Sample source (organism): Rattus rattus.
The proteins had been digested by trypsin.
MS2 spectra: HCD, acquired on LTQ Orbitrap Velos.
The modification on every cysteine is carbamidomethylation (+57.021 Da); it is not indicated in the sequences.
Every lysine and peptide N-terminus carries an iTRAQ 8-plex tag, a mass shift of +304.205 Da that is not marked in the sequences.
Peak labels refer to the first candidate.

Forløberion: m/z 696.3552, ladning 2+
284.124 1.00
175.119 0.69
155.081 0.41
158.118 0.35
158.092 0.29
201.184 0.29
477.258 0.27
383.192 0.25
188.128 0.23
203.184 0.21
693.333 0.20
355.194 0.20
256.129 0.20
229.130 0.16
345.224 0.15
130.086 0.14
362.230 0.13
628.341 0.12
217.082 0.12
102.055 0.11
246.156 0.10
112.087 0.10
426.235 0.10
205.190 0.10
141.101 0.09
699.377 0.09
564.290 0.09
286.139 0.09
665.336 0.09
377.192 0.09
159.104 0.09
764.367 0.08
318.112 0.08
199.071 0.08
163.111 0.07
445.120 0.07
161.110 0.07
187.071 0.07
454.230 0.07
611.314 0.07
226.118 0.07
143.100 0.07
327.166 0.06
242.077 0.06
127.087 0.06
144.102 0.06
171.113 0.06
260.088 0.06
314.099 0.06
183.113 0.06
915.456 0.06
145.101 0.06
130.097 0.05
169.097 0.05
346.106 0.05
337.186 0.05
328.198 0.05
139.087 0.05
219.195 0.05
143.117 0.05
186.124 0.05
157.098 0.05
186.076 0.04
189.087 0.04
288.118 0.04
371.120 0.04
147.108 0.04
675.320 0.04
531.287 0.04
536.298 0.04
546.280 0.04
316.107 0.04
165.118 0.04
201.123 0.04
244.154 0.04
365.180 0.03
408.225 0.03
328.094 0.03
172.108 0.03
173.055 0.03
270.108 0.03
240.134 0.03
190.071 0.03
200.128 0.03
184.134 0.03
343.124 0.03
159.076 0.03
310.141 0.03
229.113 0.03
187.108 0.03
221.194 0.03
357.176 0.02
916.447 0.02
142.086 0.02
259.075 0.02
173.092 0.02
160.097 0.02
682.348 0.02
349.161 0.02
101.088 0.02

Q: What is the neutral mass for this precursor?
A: 1390.696 Da, found by subtracting 1.00728 from the m/z and multiplying the difference by 2.

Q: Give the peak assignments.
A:
102.055	Imm-E
112.087	Imm-R-NH3
158.092	y1-NH3
175.119	y1
226.118	int. APG
229.130	y2-NH3
246.156	y2
270.108	int. SEA-H2O
284.124	int. PGE
286.139	int. GEV
288.118	int. SEA
328.198	y3-NH3
345.224	y3
357.176	int. GEVA
362.230	b1
383.192	int. PGEV
454.230	int. PGEVA
477.258	b2
531.287	y5
536.298	a3
546.280	b3-H2O
564.290	b3
611.314	y6-NH3
628.341	y6
665.336	a4
675.320	b4-H2O
682.348	y7-NH3
693.333	b4
699.377	y7
764.367	b5
915.456	y9
916.447	y9 isotope

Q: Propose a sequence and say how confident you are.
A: GDSEAPGEVAR - 99%

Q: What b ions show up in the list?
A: b1, b2, b3, b4 and b5.